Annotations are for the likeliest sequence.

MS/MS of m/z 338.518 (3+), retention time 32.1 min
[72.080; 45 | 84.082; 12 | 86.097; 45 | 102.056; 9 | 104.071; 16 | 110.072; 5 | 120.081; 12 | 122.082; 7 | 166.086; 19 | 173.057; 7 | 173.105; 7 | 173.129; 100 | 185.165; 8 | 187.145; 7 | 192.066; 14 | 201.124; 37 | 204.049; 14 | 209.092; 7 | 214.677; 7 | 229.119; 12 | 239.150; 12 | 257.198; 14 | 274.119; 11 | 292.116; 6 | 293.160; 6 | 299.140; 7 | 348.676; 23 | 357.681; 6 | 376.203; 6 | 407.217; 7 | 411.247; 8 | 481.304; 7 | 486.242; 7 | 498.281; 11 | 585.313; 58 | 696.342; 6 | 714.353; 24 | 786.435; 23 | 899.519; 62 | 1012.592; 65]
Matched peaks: 411.247 y3+, 498.281 y4+, 585.313 y5+, 293.160 y5++, 714.353 y6+, 357.681 y6++, 407.217 y7++, 201.124 b2+, 696.342 y6-H2O+, 348.676 y6-H2O++, 173.129 a2+, 229.119 VE internal, 72.080 V immonium, 86.097 L/I immonium, 102.056 E immonium, 110.072 H immonium
Candidate sequences:
#1 SLVESSHRV (almost certain, 99%)
Chemical formula: C42H72N14O15
Matched intensity: 53%
Bonds covered: 5 of 8
Protein's organism: Homo sapiens
Measured neutral mass: 1012.532 Da

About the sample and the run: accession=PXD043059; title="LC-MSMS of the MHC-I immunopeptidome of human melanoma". The sample under study is from Homo sapiens. Sample details: extract: MHC class I immunoprecipitated peptides. Undigested sample; no protease applied. Spectra from orbitrap.